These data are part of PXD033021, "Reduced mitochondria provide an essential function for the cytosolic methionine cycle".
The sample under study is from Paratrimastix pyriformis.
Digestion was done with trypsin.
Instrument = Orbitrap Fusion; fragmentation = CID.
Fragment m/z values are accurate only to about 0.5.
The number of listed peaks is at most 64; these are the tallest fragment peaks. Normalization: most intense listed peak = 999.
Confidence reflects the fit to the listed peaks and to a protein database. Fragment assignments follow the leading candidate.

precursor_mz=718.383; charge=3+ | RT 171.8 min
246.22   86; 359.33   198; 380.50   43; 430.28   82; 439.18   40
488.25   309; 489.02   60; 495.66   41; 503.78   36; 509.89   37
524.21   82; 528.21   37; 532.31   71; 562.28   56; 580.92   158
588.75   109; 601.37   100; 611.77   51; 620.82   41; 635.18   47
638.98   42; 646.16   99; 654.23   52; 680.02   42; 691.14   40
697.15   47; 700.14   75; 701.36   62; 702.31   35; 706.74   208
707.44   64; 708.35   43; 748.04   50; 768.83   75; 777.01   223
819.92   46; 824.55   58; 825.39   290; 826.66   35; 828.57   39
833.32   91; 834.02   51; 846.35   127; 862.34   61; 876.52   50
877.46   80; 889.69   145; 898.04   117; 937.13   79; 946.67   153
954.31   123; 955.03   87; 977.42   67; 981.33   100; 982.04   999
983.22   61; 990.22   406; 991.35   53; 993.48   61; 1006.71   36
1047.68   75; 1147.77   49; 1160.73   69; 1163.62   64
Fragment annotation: y2 = 246.22, y3 = 359.33, y4 = 488.25, y5 = 601.37, y7 = 846.35, y8 = 993.48, y10 = 1163.62, y11^2 = 638.98, b6 = 877.46, b8 = 1047.68, b8^2 = 524.21, b9 = 1160.73, b9^2 = 580.92, b12^2 = 777.01, b13^2 = 833.32, b14^2 = 898.04, b15^2 = 954.31, b16^2 = 990.22, b16-H2O^2 = 981.33, a3 = 562.28
Candidate: [+229.1629]-TMQTSVLGIM[+15.9949]NMLELAR 65%; [+229.1629]-TMQTSVLGIMNM[+15.9949]LELAR 35%
Too few site-determining ions to place the modification firmly.
Taxon: Paratrimastix pyriformis
Measured neutral mass: 2152.127 Da